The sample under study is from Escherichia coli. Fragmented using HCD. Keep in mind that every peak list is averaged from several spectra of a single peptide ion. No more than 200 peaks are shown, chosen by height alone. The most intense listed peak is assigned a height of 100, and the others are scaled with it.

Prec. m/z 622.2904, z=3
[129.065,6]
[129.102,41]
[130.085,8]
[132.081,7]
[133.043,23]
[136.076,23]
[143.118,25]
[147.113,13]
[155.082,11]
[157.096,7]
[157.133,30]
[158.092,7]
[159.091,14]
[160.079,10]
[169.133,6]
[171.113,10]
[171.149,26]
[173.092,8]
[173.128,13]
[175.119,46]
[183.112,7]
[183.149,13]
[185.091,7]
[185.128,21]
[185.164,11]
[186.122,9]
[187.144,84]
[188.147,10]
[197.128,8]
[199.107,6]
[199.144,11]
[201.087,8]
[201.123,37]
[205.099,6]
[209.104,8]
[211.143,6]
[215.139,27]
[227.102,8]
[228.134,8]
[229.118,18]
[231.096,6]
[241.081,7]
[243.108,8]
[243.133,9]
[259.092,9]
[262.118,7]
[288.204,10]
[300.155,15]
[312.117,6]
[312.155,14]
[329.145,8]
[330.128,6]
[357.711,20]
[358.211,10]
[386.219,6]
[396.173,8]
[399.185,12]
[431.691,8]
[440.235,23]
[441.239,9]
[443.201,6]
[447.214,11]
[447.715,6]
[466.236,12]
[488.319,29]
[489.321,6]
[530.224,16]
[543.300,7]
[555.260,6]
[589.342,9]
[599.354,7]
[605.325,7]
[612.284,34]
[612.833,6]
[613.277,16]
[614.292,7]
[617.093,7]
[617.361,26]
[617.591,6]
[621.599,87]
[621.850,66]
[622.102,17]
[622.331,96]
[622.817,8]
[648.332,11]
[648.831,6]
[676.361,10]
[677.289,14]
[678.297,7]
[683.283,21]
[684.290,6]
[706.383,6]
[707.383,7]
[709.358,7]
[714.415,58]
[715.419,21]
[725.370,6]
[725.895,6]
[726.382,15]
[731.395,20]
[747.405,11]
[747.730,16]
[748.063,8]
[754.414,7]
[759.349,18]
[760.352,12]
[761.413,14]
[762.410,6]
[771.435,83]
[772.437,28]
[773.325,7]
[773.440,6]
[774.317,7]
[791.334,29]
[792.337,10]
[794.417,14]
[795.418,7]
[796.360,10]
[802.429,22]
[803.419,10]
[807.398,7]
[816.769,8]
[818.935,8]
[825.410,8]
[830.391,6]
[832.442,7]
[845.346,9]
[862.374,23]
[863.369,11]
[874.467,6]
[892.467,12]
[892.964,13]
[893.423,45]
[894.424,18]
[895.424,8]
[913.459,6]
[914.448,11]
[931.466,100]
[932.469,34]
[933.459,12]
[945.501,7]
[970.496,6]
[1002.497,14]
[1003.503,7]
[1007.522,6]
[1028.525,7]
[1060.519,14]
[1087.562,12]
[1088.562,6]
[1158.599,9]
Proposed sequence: SPVDMFN(+0.98)AAC(+57.02)GPESLIR
Match confidence: 0.99
Runners-up: none close
Modified residues: deamidation on N7 and carbamidomethylation on C10 | Elemental formula: C79H125N21O27S2 | Calculated monoisotopic mass: 1863.8495 Da | Source protein: Inner membrane protein YagU (yagU, P0AAA1) | Protein positions: 43-59 | Species: Escherichia coli
Ions assigned:
* 133.043 = Imm-C(cam)
* 157.096 = a2
* 158.092 = y1-NH3
* 175.119 = y1
* 185.091 = b2
* 288.204 = y2
* 312.155 = int(PVD)
* 357.711 = y6^2+
* 358.211 = y6^2+ M+1
* 386.219 = y7^2+
* 399.185 = b4
* 443.201 = int(PVDM)
* 466.236 = y8^2+
* 488.319 = y4
* 489.321 = y4 M+1
* 530.224 = b5
* 599.354 = y5-H2O
* 617.361 = y5
* 677.289 = b6
* 678.297 = b6 M+1
* 714.415 = y6
* 715.419 = y6 M+1
* 754.414 = y7-NH3
* 771.435 = y7
* 772.437 = y7 M+1
* 773.440 = y7 M+2
* 774.317 = b7-H2O
* 845.346 = b8-H2O
* 913.459 = y8-H2O
* 914.448 = y8-NH3
* 931.466 = y8
* 932.469 = y8 M+1
* 933.459 = y8 M+2
* 1002.497 = y9
* 1003.503 = y9 M+1